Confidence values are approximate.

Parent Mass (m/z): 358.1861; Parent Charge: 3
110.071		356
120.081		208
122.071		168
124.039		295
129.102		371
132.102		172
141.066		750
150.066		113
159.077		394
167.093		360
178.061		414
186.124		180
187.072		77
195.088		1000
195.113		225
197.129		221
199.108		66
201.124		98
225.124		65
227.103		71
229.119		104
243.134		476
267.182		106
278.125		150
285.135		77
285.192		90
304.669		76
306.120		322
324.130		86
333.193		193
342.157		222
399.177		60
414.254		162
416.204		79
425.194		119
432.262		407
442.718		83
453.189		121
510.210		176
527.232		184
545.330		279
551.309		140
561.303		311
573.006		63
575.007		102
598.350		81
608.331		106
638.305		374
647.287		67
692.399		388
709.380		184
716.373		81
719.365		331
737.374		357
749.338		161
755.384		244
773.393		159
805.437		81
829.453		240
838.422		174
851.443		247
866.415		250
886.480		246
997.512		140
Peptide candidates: {"GEGHFGKVEL": "99%"}
Calculated mass: 1071.5349 Da
Mass error: +1.5 ppm
Explained intensity: 33%
Bonds covered: 5 of 9
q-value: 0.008
Protein match: Tyrosine-protein kinase JAK1 (JAK1, P23458)
Protein's organism: Homo sapiens
Stretches of unproven order: G1-E2, G6-E9
Assigned peaks:
Imm-H: 110.071
Imm-F: 120.081
y1: 132.102
a2: 159.077
b2: 187.072
y2-H2O: 243.134
int GKV: 285.192
int EGH-H2O: 306.120
int EGH: 324.130
int FGK: 333.193
int GHF: 342.157
int GHFG: 399.177
int FGKV: 432.262
b5-H2O: 510.210
y5: 545.330
y6: 692.399
y7: 829.453
y8: 886.480
y9-H2O: 997.512

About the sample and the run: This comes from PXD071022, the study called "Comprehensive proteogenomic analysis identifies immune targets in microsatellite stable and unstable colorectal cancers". The analysed material came from Homo sapiens. Recorded for this sample: material: primary tumor tissue (large intestine); clinical group: colorectal adenocarcinoma; extract: HLA class I peptides (W6/32 immunoprecipitation). These are peptides measured without any protease digest. Tandem mass spectra were obtained on Orbitrap Ascend.